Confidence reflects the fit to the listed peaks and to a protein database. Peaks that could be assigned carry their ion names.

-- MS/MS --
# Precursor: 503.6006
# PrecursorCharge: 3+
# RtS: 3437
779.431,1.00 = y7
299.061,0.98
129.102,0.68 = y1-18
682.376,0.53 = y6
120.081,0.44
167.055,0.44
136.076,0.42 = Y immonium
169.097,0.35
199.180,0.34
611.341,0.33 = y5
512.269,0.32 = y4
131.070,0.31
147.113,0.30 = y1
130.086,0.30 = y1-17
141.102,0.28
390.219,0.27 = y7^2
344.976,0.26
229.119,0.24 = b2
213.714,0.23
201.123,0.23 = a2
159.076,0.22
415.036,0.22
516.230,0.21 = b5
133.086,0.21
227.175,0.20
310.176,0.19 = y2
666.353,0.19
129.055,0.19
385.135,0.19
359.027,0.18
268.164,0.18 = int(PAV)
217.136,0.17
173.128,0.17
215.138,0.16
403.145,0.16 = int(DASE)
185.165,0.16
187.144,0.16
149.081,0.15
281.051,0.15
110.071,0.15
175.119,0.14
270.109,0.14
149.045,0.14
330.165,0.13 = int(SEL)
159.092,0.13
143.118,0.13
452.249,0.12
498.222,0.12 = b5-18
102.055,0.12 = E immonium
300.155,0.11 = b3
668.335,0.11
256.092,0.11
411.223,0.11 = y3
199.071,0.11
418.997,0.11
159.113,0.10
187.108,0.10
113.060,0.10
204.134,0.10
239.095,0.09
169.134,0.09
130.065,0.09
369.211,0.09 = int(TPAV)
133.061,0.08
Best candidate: IDASELTPAVTTYK (confidence 99%)
Modified residues: none
Precursor error: +2.0 ppm
Share of listed intensity explained: 42%
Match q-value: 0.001
Species: Streptococcus sp.
Termini: one end was not made by the enzyme
Residues whose order the peaks leave open: I1-D2, S4-E5, L6-T7

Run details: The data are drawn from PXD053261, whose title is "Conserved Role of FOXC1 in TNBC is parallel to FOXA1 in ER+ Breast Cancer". This sample is of Homo sapiens origin. Sample conditions: strain: BT-549; material: cells (chromatin lysate); health: triple-negative breast cancer; medium: RPMI 1640 with 10% FBS; treatment: anti-FOXC1 pull-down; extract: RIME immunoprecipitation, on-bead tryptic digest. Proteins were digested with trypsin. The spectra come from Q Exactive HF, and fragmentation was by HCD.